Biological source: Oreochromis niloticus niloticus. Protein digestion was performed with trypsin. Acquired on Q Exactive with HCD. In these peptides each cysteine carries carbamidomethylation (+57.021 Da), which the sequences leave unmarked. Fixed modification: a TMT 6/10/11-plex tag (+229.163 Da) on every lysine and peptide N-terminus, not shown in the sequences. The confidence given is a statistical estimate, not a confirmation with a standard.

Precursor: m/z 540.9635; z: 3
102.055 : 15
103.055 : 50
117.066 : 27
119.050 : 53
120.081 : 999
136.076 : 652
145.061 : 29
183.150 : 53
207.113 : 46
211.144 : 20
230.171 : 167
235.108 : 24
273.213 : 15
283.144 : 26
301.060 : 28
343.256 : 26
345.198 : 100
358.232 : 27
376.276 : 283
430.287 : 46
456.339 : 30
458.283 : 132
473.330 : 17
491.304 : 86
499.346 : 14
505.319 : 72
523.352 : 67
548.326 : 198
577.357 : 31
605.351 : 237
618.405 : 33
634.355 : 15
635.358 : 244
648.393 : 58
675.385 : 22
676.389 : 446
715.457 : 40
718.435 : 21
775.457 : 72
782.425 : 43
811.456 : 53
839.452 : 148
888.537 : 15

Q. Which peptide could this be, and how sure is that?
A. DIFAYFSGDK
Estimated probability: 0.99

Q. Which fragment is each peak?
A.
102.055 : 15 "n/a"
103.055 : 50 "n/a"
117.066 : 27 "SG-28 internal"
119.050 : 53 "n/a"
120.081 : 999 "imm. F"
136.076 : 652 "imm. Y"
145.061 : 29 "SG internal"
183.150 : 53 "n/a"
207.113 : 46 "AY-28 internal"
211.144 : 20 "n/a"
230.171 : 167 "tag ion"
235.108 : 24 "AY internal"
273.213 : 15 "n/a"
283.144 : 26 "n/a"
301.060 : 28 "n/a"
343.256 : 26 "n/a"
345.198 : 100 "b1"
358.232 : 27 "n/a"
376.276 : 283 "y1"
430.287 : 46 "a2"
456.339 : 30 "n/a"
458.283 : 132 "b2"
473.330 : 17 "n/a"
491.304 : 86 "y2"
499.346 : 14 "n/a"
505.319 : 72 "n/a"
523.352 : 67 "n/a"
548.326 : 198 "y3"
577.357 : 31 "a3"
605.351 : 237 "b3"
618.405 : 33 "n/a"
634.355 : 15 "n/a"
635.358 : 244 "y4"
648.393 : 58 "a4"
675.385 : 22 "n/a"
676.389 : 446 "b4"
715.457 : 40 "n/a"
718.435 : 21 "n/a"
775.457 : 72 "n/a"
782.425 : 43 "y5"
811.456 : 53 "a5"
839.452 : 148 "b5"
888.537 : 15 "n/a"

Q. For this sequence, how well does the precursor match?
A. From the calculated m/z, 540.9606, an error of +5.3 ppm follows.

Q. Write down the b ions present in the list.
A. b1, b2, b3, b4 and b5.